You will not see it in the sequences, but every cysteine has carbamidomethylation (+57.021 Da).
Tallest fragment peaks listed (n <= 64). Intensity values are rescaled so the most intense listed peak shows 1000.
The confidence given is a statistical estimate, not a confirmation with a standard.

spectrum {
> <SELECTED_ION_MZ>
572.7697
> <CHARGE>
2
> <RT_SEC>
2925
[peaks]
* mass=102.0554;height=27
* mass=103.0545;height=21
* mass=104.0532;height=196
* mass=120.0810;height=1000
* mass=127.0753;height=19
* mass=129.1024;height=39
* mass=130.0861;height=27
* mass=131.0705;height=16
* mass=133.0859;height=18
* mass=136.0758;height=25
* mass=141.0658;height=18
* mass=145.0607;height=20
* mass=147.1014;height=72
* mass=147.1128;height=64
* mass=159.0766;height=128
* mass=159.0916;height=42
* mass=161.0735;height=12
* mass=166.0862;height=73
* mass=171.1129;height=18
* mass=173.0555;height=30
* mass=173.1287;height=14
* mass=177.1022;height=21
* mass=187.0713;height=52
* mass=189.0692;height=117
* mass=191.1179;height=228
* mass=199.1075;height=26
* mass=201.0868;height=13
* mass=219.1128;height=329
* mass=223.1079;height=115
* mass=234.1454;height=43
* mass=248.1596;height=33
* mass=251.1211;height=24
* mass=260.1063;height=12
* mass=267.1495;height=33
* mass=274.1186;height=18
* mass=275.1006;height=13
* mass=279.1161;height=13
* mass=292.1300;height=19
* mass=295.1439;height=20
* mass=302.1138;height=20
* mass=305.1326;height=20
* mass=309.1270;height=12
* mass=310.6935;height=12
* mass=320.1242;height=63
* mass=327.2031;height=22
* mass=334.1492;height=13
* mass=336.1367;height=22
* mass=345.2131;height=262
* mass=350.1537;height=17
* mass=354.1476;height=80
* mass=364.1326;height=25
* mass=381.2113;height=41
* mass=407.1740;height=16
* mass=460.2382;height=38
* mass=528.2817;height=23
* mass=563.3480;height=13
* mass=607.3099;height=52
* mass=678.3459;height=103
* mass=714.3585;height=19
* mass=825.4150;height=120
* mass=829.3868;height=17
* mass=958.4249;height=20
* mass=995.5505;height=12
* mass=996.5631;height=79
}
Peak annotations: 147.1128 y1 +K, 248.1596 y2 +T, 345.2131 y3 +P, 460.2382 y4 +D, 607.3099 y5 +F, 678.3459 y6 +A, 825.4150 y7 +F, 173.0555 b2 +DG, 320.1242 b3 +F, 129.1024 y1-H2O, 130.0861 y1-NH3, 327.2031 y3-H2O, 302.1138 b3-H2O, 145.0607 a2, 292.1300 a3, 171.1129 internal PT-CO, 191.1179 internal FA-CO, 199.1075 internal PT, 219.1128 internal FA, 267.1495 internal FF-CO, 295.1439 internal FF, 120.0810 imm(F)
Top candidate: DGFFAFDPTK
How sure: high, 99%
Modified residues: none
Molecular formula: C55H73N11O16
Calculated monoisotopic mass: 1143.5237 Da
Error: +1.0 ppm
Cleavages seen: 8 of 9
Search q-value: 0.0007

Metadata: Proteins were cut into peptides with trypsin. Acquired on Q Exactive HF with HCD.